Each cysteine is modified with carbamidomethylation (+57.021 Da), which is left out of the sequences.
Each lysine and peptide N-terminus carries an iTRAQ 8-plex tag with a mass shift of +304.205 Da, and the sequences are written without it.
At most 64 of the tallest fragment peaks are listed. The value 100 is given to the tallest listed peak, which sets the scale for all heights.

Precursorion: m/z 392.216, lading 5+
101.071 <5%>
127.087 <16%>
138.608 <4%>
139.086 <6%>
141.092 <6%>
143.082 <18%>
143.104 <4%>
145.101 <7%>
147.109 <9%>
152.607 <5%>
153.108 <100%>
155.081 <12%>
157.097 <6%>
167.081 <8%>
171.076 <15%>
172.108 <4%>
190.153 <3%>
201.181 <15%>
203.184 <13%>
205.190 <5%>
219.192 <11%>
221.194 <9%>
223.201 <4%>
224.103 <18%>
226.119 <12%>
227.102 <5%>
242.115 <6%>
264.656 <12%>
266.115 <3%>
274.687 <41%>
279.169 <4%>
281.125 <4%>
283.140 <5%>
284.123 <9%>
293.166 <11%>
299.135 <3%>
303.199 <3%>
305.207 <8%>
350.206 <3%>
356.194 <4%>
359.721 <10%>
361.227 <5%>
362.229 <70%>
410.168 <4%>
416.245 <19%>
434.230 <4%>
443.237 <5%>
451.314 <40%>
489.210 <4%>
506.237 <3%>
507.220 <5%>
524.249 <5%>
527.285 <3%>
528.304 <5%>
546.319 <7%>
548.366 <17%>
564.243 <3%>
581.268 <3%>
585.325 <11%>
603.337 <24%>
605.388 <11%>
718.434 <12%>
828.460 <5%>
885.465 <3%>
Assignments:
imm(Q)	101.071
y2++	274.687
internal GPQ	283.140
internal GP(ox)P(ox)	284.123
internal GPSG	299.135
y3++	303.199
whole tag	305.207
y4++	359.721
b1	362.229
y5++	416.245
y1	451.314
b3-H2O	528.304
b3	546.319
y2	548.366
b4-H2O	585.325
b4	603.337
y3	605.388
y4	718.434
b7	885.465
Peptide: GPSGPQGPSGP(ox)P(ox)GPK
Assignment confidence: 80%
Not ruled out: GPSGPQGP(ox)SGPP(ox)GPK, 10%
The peaks do not settle the modification site.

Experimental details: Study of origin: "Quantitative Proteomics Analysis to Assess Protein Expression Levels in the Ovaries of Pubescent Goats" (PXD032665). The sample is from Capra hircus. Conditions of this sample: strain: Anhui white goat; material: ovary; itraq mix: prepubertal and pubertal ovaries. Protease used: trypsin. Instrument: Q Exactive HF.